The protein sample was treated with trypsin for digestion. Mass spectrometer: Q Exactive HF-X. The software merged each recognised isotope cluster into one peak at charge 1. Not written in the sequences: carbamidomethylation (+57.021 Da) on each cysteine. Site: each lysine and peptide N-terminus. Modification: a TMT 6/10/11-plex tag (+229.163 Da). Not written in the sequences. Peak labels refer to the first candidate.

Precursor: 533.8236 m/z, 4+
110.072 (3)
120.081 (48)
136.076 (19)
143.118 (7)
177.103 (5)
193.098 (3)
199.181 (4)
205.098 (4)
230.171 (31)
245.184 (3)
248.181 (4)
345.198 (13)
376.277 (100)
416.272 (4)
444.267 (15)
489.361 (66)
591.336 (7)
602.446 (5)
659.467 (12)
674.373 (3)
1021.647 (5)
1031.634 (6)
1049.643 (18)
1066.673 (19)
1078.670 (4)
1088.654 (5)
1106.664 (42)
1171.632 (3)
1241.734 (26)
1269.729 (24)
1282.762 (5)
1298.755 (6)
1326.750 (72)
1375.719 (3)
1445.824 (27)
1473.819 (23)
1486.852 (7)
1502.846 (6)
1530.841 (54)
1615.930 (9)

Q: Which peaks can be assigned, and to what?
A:
y1+	376.277
y2+	489.361
y2++	245.184
y3+	602.446
y4+	659.467
b1+	345.198
b2+	444.267
b3+	591.336
b5+	1049.643
b6+	1106.664
b7+	1269.729
b8+	1326.750
b9+	1473.819
b10+	1530.841
b4-H2O+	674.373
b5-H2O+	1031.634
b6-H2O+	1088.654
a2+	416.272
a5+	1021.647
a6+	1078.670
a7+	1241.734
a8+	1298.755
a9+	1445.824
a10+	1502.846
int GF-CO	177.103
int GF	205.098
Imm-F	120.081
Imm-Y	136.076
cleaved tag	230.171

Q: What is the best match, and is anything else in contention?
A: DVFTKGYGFGLIK, 0.99